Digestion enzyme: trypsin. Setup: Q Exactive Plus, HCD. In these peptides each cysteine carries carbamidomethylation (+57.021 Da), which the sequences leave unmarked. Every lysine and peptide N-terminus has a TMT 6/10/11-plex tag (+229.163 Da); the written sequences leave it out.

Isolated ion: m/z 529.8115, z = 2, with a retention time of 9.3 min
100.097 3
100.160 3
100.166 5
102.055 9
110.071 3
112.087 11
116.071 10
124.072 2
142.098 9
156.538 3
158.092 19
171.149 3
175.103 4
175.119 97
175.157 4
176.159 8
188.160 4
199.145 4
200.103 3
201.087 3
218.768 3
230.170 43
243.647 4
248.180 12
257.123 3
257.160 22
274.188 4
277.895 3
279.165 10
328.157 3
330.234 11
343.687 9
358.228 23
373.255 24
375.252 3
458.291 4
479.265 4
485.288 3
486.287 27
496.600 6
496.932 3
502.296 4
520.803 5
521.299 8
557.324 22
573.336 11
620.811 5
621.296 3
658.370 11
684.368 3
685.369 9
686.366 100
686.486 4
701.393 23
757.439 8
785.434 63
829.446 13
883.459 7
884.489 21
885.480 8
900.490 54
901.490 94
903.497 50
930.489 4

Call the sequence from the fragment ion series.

At charge 2+, a precursor m/z of 529.8115 gives a neutral mass of 1057.608 Da.

y series, reading in from the C-terminus, initial value water plus a proton (19.018):
y1 175.119: +156.101 = R
y2 274.188: +99.069 = V
y3 373.255: +99.067 = V
y4 502.296: +129.041 = E
y5 573.336: +71.040 = A
y6 701.393: +128.057 = Q
Between the last y ion and the whole peptide (MH+): 357.22 = Q with the terminal +229.16

b series, N-terminal end first, starting from the mass of a proton (1.007):
b1 358.228: +357.221 = Q with the terminal +229.16
b2 486.287: +128.059 = Q
b3 557.324: +71.037 = A
b4 686.366: +129.042 = E
b5 785.434: +99.068 = V
MH+ - H2O - last b ion: 255.17 = possibly R + V

QQAEVVR, calculated mass 1057.608 Da, is the peptide that was matched.

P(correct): 99%
Fragment ions: y(1) (175.119), y(2) (274.188), y(3) (373.255), y(4) (502.296), y(5) (573.336), y(6) (701.393), b(1) (358.228), b(2) (486.287), b(3) (557.324), b(4) (686.366), b(5) (785.434), y(1)-NH3 (158.092), y(2)-NH3 (257.160), y(6)-NH3 (684.368), a(1) (330.234), a(2) (458.291), a(4) (658.370), a(5) (757.439), prec-H2O^2+ (520.803), prec-NH3^2+ (521.299), internal VV-CO (171.149), internal VV (199.145), internal QA (200.103), internal AE (201.087), imm(E) (102.055), imm(R-NH3) (112.087), whole tag (230.170)